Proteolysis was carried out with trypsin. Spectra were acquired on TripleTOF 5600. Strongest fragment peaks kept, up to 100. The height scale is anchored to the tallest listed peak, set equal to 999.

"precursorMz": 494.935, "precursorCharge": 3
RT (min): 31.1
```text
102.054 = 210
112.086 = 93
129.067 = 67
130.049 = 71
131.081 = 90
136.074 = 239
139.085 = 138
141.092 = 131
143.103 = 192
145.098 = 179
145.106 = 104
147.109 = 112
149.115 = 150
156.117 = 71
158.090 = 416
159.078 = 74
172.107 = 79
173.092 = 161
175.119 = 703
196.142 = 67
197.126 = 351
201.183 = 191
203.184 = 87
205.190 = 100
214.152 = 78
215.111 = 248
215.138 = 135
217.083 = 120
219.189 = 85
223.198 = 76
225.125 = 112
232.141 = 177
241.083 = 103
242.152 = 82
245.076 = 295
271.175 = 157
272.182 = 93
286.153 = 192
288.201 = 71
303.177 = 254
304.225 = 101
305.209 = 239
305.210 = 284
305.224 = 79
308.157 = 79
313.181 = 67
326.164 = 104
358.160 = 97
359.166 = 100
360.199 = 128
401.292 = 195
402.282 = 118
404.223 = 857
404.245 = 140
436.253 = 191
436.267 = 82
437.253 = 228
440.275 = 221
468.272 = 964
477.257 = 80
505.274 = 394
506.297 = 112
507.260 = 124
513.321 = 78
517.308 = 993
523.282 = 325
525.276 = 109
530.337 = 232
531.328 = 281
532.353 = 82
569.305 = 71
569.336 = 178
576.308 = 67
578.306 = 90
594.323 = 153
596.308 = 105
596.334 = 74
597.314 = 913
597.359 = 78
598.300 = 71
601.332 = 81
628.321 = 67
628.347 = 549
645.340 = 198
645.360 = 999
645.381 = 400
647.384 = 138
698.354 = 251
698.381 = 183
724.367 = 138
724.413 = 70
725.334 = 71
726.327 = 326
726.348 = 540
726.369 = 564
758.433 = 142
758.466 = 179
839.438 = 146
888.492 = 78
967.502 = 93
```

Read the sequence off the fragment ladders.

Precursor m/z = 494.935, charge = 3+, neutral mass = 1481.783 Da.

y ladder from the C-terminus, baseline water + proton = 19.018:
y1 175.119: +156.101 = R
y2 232.141: +57.022 = G
y3 303.177: +71.036 = A
y4 404.223: +101.046 = T
y5 517.308: +113.085 = L/I
y6 645.360: +128.052 = Q
MH+ - last y ion: 837.43 = unidentified residues

In the b series, reading runs from the N-terminus and begins at a proton (1.007):
b1 468.272: +467.265 = Y with the terminal +304.21
b2 596.334: +128.062 = Q

b 596.334 plus y 645.360 differs from the neutral mass plus two protons by 242.10 = maybe N + Q; order not shown

Together the steps give (itraq8)-YQ(242.10 Da)QLTAGR, with each open stretch written as its mass. Mass does not tell L from I, so L stands for either.

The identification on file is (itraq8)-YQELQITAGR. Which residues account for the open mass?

EL weighs 242.127, for the gap of 242.10.
Its calculated mass is 1481.814 Da, and the precursor gives 1481.783.

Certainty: 0.99
Interpreted peaks: 645.360 (y6+) | 517.308 (y5+) | 468.272 (b1+) | 404.223 (y4+) | 175.119 (y1+) | 628.347 (y6-NH3+) | 158.090 (y1-NH3+) | 305.210 (whole tag) | 303.177 (y3+) | 215.111 (y2-NH3+) | 136.074 (imm(Y)) | 440.275 (a1+) | 102.054 (imm(E)) | 286.153 (y3-NH3+) | 758.466 (y7+) | 232.141 (y2+) | 112.086 (imm(R-NH3)) | 596.334 (b2+)